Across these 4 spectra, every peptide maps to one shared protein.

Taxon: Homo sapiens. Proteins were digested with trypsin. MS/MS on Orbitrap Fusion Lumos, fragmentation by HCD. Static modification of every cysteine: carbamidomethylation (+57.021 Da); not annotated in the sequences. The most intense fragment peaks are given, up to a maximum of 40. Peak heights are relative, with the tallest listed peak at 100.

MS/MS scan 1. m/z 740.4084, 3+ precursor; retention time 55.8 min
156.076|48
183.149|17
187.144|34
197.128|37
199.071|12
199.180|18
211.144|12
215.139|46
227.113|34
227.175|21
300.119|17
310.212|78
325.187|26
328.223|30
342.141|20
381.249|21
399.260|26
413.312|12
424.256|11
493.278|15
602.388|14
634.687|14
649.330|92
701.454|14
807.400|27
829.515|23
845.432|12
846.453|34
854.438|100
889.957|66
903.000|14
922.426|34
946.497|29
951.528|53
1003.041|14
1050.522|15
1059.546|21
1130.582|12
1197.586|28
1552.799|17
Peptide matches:
  LTLLAPLNSVFKDGTPPIDAH, near certain
Peak annotations:
156.076|48 y1
183.149|17 int(PL-28)
187.144|34 a2
197.128|37 b2-18
199.071|12 ?
199.180|18 int(LL-28)
211.144|12 int(PL)
215.139|46 b2
227.113|34 y2
227.175|21 int(LL)
300.119|17 ?
310.212|78 b3-18
325.187|26 int(PLN)
328.223|30 b3
342.141|20 y3
381.249|21 ?
399.260|26 int(TLLA)
413.312|12 ?
424.256|11 ?
493.278|15 ?
602.388|14 ?
634.687|14 ?
649.330|92 y6
701.454|14 ?
807.400|27 y8
829.515|23 ?
845.432|12 y16-18(2+)
846.453|34 ?
854.438|100 y16(2+)
889.957|66 y17(2+)
903.000|14 ?
922.426|34 y9
946.497|29 y18(2+)
951.528|53 ?
1003.041|14 y19(2+)
1050.522|15 y10
1059.546|21 ?
1130.582|12 ?
1197.586|28 y11
1552.799|17 ?

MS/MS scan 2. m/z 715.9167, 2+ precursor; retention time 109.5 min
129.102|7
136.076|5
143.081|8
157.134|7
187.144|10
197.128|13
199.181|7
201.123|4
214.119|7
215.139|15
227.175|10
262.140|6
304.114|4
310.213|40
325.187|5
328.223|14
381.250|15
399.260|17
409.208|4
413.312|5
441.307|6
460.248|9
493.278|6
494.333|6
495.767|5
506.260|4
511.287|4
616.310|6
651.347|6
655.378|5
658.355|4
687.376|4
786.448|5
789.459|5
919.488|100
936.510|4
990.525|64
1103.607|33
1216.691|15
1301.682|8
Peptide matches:
  LTLLAPLNSVFKD, near certain
Peak annotations:
129.102|7 ?
136.076|5 ?
143.081|8 ?
157.134|7 ?
187.144|10 a2
197.128|13 b2-18
199.181|7 int(LL-28)
201.123|4 ?
214.119|7 ?
215.139|15 b2
227.175|10 int(LL)
262.140|6 y2
304.114|4 ?
310.213|40 b3-18
325.187|5 int(PLN)
328.223|14 b3
381.250|15 ?
399.260|17 int(TLLA)
409.208|4 y3
413.312|5 a4
441.307|6 b4
460.248|9 y8(2+)
493.278|6 ?
494.333|6 b5-18
495.767|5 y9(2+)
506.260|4 ?
511.287|4 int(PLNSV)
616.310|6 ?
651.347|6 ?
655.378|5 ?
658.355|4 int(PLNSVF)
687.376|4 ?
786.448|5 ?
789.459|5 ?
919.488|100 y8
936.510|4 ?
990.525|64 y9
1103.607|33 y10
1216.691|15 y11
1301.682|8 ?

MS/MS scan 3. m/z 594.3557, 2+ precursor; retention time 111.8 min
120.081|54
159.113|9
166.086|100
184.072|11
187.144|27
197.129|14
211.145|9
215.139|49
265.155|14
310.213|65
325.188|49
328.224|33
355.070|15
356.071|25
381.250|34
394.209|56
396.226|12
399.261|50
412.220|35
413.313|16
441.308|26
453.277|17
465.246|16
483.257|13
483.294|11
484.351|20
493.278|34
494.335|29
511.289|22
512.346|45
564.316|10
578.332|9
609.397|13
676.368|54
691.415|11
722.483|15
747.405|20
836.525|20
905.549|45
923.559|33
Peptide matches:
  LTLLAPLNSVF, near certain
Peak annotations:
120.081|54 F immonium
159.113|9 ?
166.086|100 y1
184.072|11 ?
187.144|27 a2
197.129|14 b2-18
211.145|9 int(PL)
215.139|49 b2
265.155|14 y2
310.213|65 b3-18
325.188|49 int(PLN)
328.224|33 b3
355.070|15 ?
356.071|25 ?
381.250|34 ?
394.209|56 ?
396.226|12 int(APLN)
399.261|50 int(TLLA)
412.220|35 int(PLNS)
413.313|16 a4
441.308|26 b4
453.277|17 ?
465.246|16 ?
483.257|13 ?
483.294|11 ?
484.351|20 a5
493.278|34 ?
494.335|29 b5-18
511.289|22 int(PLNSV)
512.346|45 b5
564.316|10 ?
578.332|9 ?
609.397|13 b6
676.368|54 y6
691.415|11 ?
722.483|15 b7
747.405|20 y7
836.525|20 b8
905.549|45 b9-18
923.559|33 b9

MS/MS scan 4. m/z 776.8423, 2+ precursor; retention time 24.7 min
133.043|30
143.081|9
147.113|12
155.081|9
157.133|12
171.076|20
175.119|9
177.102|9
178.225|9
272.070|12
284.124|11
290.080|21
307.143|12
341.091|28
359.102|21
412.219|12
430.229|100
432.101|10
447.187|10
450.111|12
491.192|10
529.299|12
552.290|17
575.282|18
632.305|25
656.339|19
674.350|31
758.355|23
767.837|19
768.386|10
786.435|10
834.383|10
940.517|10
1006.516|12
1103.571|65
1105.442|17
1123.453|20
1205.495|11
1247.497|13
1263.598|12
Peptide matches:
  ECCPGYEKVPGEK, near certain
Peak annotations:
133.043|30 C(cam) immonium
143.081|9 ?
147.113|12 y1
155.081|9 int(PG)
157.133|12 ?
171.076|20 ?
175.119|9 ?
177.102|9 ?
178.225|9 ?
272.070|12 b2-18
284.124|11 int(PGE)
290.080|21 b2
307.143|12 ?
341.091|28 ?
359.102|21 ?
412.219|12 y4-18
430.229|100 y4
432.101|10 b3-18
447.187|10 int(PGYE)
450.111|12 b3
491.192|10 ?
529.299|12 y5
552.290|17 y10(2+)
575.282|18 int(PGYEK)
632.305|25 y11(2+)
656.339|19 ?
674.350|31 int(PGYEKV)
758.355|23 ?
767.837|19 p-18(2+)
768.386|10 ?
786.435|10 y7
834.383|10 ?
940.517|10 ?
1006.516|12 y9
1103.571|65 y10
1105.442|17 b9-18
1123.453|20 b9
1205.495|11 ?
1247.497|13 ?
1263.598|12 y11

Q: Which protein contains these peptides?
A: Transforming growth factor-beta-induced protein ig-h3 (TGFBI, Q15582).

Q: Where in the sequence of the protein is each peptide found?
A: ECCPGYEKVPGEK (83-95), LTLLAPLNSVF (410-420), LTLLAPLNSVFKD (410-422), LTLLAPLNSVFKDGTPPIDAH (410-430).

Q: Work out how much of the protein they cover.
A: Of 683 residues, they cover 34 (5%).